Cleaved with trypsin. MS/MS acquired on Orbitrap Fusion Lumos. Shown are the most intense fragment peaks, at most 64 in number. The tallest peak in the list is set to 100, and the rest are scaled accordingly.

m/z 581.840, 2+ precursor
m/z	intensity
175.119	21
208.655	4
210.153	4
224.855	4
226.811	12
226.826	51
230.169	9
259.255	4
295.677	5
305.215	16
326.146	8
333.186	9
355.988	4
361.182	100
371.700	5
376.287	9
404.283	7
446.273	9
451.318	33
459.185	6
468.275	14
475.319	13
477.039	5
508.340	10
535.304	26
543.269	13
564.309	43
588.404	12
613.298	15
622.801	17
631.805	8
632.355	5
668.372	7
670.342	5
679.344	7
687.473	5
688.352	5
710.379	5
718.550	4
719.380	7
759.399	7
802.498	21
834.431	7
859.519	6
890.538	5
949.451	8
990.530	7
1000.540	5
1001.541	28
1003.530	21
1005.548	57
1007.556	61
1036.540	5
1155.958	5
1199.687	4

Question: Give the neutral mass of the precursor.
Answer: 1161.665 Da, i.e. (m/z − 1.00728) × 2.

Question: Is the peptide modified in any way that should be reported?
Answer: Yes. What should be reported: a TMTpro tag on the N-terminus and deamidation on Q7.

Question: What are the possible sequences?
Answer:
1. (+304.21)-VALVDGQ(+0.98)R, confident, 99%

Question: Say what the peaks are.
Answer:
175.119 y(1)
305.215 tag ion
361.182 y(3)
376.287 a(1)
404.283 b(1)
459.185 y(4)-NH3
475.319 b(2)
588.404 b(3)
687.473 b(4)
759.399 y(7)
802.498 b(5)
859.519 b(6)

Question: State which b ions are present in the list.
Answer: b1, b2, b3, b4, b5 and b6.

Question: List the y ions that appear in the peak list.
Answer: y1, y3 and y7.